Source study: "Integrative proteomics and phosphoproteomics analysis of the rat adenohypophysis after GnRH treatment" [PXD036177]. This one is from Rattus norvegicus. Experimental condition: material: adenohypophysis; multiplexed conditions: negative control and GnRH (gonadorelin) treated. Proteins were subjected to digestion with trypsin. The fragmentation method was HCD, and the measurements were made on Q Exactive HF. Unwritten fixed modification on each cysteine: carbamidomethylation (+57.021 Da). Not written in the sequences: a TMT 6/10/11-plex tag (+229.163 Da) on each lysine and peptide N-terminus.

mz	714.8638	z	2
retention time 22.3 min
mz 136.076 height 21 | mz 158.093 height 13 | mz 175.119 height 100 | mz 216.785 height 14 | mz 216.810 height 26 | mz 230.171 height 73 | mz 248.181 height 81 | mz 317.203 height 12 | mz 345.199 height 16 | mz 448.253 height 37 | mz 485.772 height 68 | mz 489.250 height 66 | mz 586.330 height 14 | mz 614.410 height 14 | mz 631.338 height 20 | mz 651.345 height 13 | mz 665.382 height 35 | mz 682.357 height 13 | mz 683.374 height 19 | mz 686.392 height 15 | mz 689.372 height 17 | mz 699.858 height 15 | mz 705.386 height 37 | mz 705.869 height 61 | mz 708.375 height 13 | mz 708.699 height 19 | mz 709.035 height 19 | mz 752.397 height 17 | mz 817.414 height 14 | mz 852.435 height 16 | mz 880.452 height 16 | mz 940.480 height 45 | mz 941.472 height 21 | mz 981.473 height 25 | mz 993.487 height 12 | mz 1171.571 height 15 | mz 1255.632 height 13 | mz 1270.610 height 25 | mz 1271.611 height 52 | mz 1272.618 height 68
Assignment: SGDLSYESSVR
Probability: 99%
Lower-ranked matches: none
Modified residues: only the fixed ones
Theoretical neutral mass: 1427.7095 Da
Precursor error: +2.5 ppm
Bond coverage: 6 of 10
Measured neutral mass: 1427.713 Da
Residues whose order the peaks leave open: G2-D3, L4-S5, S8-V10
Interpreted peaks: imm(Y) (136.076), y1-NH3 (158.093), y1 (175.119), intact tag (230.171), b1 (317.203), y4 (448.253), b3 (489.250), b5 (689.372), p-H2O^2 (705.869), b6 (852.435), y8 (940.480), b7 (981.473)